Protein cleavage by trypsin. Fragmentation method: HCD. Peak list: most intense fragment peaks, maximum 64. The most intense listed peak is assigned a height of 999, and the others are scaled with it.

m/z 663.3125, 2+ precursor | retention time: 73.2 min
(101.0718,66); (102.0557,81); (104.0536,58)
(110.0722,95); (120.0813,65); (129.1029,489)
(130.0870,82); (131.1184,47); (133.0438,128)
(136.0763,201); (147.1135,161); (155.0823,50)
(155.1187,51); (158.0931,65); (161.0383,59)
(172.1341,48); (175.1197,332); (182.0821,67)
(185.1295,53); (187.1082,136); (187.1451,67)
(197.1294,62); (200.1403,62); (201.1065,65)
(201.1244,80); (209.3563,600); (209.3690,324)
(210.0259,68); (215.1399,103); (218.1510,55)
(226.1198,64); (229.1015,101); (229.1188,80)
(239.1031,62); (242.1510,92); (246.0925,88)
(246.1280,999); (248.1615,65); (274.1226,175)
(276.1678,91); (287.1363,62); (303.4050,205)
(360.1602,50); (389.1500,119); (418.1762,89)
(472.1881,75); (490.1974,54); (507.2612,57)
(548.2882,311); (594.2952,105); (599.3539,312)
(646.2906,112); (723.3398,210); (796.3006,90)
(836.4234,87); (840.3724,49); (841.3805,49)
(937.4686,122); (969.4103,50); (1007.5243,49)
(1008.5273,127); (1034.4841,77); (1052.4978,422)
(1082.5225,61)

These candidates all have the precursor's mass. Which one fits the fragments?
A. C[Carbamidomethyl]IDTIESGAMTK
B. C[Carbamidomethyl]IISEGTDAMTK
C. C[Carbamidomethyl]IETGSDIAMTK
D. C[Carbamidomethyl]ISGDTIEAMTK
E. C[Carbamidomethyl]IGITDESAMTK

Candidate A. Count of matched b and y ions: 11 for A, 5 for B, 4 for C, 5 for D and 4 for E.

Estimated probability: 99%
Annotated peaks: 102.06: immonium E, 104.05: immonium M, 129.10: y1-H2O+, 130.09: y1-NH3+, 133.04: a1+, 147.11: y1+, 246.13: a2+, 248.16: y2+, 274.12: b2+, 389.15: b3+, 472.19: b4-H2O+, 490.20: b4+, 507.26: y5+, 594.30: y6+, 723.34: y7+, 836.42: y8+, 937.47: y9+, 1034.48: y10-H2O+, 1052.50: y10+